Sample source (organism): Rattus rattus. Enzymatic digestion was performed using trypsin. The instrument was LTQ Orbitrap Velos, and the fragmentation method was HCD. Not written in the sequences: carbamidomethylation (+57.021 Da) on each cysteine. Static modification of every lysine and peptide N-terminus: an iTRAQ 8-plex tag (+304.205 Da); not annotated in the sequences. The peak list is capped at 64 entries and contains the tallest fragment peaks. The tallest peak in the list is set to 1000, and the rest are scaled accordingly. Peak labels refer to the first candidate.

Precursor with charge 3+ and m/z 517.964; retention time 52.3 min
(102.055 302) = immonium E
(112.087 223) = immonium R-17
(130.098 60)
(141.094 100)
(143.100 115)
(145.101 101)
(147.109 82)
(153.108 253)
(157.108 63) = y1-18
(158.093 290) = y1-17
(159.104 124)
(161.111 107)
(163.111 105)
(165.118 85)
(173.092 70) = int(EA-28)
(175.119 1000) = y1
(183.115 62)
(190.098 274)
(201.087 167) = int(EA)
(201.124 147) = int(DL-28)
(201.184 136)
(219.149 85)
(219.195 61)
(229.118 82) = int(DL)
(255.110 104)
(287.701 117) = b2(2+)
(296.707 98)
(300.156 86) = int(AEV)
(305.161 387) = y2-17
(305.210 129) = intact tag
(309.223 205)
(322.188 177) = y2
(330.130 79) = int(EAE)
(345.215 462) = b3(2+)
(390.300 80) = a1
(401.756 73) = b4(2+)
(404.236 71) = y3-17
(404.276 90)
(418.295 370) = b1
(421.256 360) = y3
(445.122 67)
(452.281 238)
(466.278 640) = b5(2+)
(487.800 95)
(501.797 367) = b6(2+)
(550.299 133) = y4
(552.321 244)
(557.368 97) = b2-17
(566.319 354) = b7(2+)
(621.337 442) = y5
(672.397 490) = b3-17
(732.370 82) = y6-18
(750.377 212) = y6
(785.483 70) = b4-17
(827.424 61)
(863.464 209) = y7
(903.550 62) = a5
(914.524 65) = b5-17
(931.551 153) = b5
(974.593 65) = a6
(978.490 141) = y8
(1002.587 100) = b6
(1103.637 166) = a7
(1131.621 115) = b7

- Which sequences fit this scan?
  1. IRDLEAEVFR - confident, 99%

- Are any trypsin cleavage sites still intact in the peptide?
  Yes, 1; the enzyme did not cut after R2.

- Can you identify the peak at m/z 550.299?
  Peak m/z 550.299 -> y4: the last 4 residues (EVFR), charge 1+.